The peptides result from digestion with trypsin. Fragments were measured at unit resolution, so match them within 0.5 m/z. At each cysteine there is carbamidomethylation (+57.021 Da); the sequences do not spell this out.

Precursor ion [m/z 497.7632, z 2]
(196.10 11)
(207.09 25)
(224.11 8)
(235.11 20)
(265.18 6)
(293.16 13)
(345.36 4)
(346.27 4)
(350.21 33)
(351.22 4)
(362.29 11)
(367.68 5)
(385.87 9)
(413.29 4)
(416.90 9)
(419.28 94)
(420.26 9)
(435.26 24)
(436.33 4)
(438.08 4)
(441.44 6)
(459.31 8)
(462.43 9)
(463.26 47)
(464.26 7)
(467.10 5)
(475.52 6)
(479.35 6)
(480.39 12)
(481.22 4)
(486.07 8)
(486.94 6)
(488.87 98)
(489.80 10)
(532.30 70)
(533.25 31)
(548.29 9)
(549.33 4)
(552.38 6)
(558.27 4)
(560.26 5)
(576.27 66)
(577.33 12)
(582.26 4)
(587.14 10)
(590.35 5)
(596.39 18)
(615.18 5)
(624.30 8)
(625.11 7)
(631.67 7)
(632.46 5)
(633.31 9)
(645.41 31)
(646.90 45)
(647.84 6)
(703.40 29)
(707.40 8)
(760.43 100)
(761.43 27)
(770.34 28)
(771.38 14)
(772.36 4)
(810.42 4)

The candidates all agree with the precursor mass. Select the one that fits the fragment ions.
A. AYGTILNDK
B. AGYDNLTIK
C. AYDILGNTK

Answer: C
Matched fragment ions of the b and y series: 5 for A, 2 for B and 11 for C.

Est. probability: 99%
Matched peaks:
a2 207.09
b2 235.11
b3 350.21
b3 isotope 351.22
y3 362.29
y4 419.28
y4 isotope 420.26
a4 435.26
y8^2+ 462.43
b4 463.26
b4 isotope 464.26
parent-H2O^2+ 488.87
y5 532.30
y5 isotope 533.25
a5 548.29
b5-H2O 558.27
b5 576.27
b5 isotope 577.33
b6 633.31
y6 645.41
y7 760.43
y7 isotope 761.43